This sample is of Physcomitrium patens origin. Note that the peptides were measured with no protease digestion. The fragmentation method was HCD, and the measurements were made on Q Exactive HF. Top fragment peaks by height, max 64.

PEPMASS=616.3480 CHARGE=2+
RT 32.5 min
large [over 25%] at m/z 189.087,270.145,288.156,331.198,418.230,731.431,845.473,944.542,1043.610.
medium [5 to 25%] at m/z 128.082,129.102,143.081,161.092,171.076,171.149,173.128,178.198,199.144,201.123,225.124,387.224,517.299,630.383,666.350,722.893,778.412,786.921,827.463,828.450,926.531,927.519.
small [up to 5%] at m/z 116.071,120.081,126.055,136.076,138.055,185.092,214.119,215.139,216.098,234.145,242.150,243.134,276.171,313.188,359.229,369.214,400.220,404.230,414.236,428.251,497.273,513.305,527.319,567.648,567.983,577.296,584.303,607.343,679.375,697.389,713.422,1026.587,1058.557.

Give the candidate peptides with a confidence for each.
1. STVVNTLVSPSK (0.99)

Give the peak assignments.
234.145 y2; 331.198 y3; 418.230 y4; 517.299 y5; 630.383 y6; 731.431 y7; 845.473 y8; 944.542 y9; 1043.610 y10; 189.087 b2; 288.156 b3; 387.224 b4; 129.102 y1-H2O; 313.188 y3-H2O; 400.220 y4-H2O; 713.422 y7-H2O; 827.463 y8-H2O; 828.450 y8-NH3; 414.236 y8-H2O(2+); 926.531 y9-H2O; 927.519 y9-NH3; 1026.587 y10-NH3; 513.305 y10-H2O(2+); 171.076 b2-H2O; 270.145 b3-H2O; 369.214 b4-H2O; 584.303 b6-H2O; 697.389 b7-H2O; 161.092 a2; 359.229 a4; 607.343 precursor-H2O(2+); 171.149 internal VV-CO; 173.128 internal TV-CO; 185.092 internal SP; 199.144 internal VV; 201.123 internal TV; 214.119 internal VN; 215.139 internal TL; 216.098 internal NT; 428.251 internal VNTL